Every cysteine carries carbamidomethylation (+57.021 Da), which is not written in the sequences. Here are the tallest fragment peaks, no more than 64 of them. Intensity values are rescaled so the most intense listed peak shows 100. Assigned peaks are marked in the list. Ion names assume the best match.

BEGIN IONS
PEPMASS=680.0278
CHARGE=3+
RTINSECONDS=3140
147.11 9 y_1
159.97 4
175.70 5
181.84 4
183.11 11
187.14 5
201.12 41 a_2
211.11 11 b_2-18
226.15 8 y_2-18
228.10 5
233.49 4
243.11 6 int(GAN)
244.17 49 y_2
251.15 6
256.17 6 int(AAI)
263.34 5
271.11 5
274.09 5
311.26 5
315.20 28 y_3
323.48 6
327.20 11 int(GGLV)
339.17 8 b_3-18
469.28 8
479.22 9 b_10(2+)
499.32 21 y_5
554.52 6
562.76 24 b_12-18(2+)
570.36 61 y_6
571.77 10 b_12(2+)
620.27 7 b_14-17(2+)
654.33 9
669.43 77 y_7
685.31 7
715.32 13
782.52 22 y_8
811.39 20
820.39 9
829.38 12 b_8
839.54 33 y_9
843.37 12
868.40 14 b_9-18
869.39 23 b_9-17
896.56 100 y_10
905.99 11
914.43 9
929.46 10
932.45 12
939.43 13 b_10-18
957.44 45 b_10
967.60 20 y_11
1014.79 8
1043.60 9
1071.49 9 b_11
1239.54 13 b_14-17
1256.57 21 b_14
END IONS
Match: EVQGRSGDGANAGGLVAAIAPK 99%
Modified residues: none; Chemical formula: C85H144N28O30; Explained intensity: 77%; Taxon: Homo sapiens

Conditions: Material from Homo sapiens was analysed. Sample details: strain: U2OS; extract: His10-SUMO-2 conjugate purification (denaturing). Enzymatic digestion was performed using trypsin. Ions fragmented via HCD.